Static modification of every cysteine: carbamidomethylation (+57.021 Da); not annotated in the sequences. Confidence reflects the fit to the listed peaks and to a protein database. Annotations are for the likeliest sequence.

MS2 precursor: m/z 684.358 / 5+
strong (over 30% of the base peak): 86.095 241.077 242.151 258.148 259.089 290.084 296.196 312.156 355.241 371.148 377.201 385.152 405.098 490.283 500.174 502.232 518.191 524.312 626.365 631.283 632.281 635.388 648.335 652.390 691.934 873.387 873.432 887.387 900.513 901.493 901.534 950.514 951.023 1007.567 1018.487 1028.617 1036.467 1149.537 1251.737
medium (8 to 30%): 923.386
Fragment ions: 377.201 -> y3, 490.283 -> y4, 900.513 -> y8, 1028.617 -> y9, 950.514 -> y16^2, 873.387 -> b7, 1036.467 -> b8, 1149.537 -> b9, 258.148 -> y2-H2O, 1251.737 -> y11-H2O, 626.365 -> y11-H2O^2, 312.156 -> int. PDV, 502.232 -> int. LQME, 518.191 -> int. QMEE, 86.095 -> immonium L/I, 951.023 -> y16^2 M+1
Proposed peptide: ILQMEEEYIQQLCEDIIQLKPDVVITEK
Estimated probability: 0.90
Theoretical neutral mass: 3416.7459 Da
Share of listed intensity explained: 48%
Bond coverage: 8 of 27
Species: Homo sapiens
Observed mass: 3416.754 Da
Residues whose order the peaks leave open: I1-E7, Q10-L12, C13-L19, P21-V24, T26-K28

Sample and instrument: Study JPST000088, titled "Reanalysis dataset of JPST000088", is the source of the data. The specimen is from Homo sapiens. The peptides come from proteins digested with trypsin. Spectra were acquired on TripleTOF 5600.